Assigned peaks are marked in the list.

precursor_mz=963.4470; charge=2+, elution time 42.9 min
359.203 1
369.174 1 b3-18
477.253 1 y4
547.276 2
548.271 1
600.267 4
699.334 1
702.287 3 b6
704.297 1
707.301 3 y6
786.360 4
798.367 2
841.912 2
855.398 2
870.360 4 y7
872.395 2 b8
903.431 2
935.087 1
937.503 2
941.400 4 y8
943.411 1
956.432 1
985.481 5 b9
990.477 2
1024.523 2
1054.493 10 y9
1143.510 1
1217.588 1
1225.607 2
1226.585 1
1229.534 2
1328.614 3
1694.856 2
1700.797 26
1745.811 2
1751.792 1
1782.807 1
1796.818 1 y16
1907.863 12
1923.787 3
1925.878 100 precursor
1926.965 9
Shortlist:
  EKEAEDGIIAYDDC(+71.04)GVK | 90%
PTMs: propionamide on C14
Formula: C81H128N20O32S
Mass error: +3.6 ppm
Matched intensity: 58%
Cleavages seen: 7 of 16
Protein's organism: Homo sapiens
Order taken from the database: K2-D6, G7-I8, C14-K17

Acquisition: Source organism: Homo sapiens. The digestion used trypsin. The mass spectrometer used for acquisition was timsTOF Pro.